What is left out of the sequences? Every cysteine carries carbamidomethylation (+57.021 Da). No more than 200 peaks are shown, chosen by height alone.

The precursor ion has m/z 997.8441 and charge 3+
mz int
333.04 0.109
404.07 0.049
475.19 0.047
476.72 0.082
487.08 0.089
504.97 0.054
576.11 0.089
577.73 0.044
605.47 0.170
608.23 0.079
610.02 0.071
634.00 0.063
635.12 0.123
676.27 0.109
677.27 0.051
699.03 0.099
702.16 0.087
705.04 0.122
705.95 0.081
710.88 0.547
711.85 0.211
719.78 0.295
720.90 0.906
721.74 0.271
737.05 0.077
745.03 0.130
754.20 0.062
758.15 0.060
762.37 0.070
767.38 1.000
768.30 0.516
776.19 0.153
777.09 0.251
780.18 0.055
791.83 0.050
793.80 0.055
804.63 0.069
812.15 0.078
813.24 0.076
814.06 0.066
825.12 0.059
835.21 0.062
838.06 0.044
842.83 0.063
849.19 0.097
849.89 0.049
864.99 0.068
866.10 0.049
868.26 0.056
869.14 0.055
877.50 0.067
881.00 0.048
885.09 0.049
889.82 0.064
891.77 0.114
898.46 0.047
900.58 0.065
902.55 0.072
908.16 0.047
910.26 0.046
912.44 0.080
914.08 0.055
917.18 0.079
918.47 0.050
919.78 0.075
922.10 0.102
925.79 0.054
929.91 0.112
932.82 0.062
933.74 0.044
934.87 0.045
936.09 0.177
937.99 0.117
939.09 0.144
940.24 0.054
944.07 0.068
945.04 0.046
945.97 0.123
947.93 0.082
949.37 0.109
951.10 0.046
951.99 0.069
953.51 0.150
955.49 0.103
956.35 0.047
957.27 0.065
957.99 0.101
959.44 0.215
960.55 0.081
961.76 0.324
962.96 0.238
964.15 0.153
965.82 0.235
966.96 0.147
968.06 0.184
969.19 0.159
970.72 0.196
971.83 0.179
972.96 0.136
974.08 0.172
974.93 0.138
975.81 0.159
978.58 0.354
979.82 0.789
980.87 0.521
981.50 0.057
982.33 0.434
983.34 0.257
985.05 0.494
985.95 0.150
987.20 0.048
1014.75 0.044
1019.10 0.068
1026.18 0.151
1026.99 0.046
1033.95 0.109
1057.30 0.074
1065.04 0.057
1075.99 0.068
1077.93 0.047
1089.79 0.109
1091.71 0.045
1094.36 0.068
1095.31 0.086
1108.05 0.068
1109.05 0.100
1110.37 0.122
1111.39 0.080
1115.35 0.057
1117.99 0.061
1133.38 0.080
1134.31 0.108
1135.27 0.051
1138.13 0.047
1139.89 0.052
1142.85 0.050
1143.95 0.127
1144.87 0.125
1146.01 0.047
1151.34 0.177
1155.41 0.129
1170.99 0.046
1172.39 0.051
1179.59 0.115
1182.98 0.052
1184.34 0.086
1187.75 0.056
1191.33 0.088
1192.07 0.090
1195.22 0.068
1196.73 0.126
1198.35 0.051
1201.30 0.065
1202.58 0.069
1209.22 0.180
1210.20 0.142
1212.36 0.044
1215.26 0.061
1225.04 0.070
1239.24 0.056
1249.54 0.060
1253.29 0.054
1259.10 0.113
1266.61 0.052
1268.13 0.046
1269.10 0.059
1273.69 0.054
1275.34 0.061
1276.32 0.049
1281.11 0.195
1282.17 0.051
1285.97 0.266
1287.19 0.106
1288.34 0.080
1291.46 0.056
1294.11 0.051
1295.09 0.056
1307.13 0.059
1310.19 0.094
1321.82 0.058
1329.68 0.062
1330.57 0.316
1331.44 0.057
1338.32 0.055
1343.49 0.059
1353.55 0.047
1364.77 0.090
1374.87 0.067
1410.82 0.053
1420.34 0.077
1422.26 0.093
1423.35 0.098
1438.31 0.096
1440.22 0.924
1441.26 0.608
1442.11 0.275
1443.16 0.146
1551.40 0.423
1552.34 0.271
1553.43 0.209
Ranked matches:
- IPDILFNPSLVQTIPGMESYAETAASAR (90%)
Modified residues: none; Elemental formula: C133H211N33O43S; Monoisotopic mass: 2990.5059 Da; Cleavages seen: 13 of 27; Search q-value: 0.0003; Precursor neutral mass: 2990.510 Da
Peak identities:
| m/z | ion |
|---|---|
| 333.04 | y3 |
| 576.11 | y6 |
| 699.03 | b6 |
| 705.04 | y7 |
| 720.90 | y14 2+ |
| 767.38 | b14-H2O 2+ |
| 776.19 | y8 or b14 2+ |
| 777.09 | y15 2+ |
| 891.77 | y17 2+ |
| 910.26 | b8 |
| 922.10 | y9-NH3 |
| 939.09 | y9 |
| 940.24 | y9 M+1 |
| 1026.18 | y10 |
| 1026.99 | y10 M+1 |
| 1089.79 | y21 2+ |
| 1110.37 | b10 |
| 1111.39 | b10 M+1 |
| 1143.95 | b21 2+ |
| 1191.33 | b11-H2O |
| 1209.22 | b11 |
| 1210.20 | b11 M+1 |
| 1259.10 | b23 2+ |
| 1330.57 | b25 2+ |
| 1438.31 | b13 |
| 1440.22 | y14 |
| 1441.26 | y14 M+1 |
| 1551.40 | b14 |
| 1552.34 | b14 M+1 |

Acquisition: Proteins were subjected to digestion with trypsin. Fragmentation method: CID. MS2 resolution: low (0.5 m/z tolerance).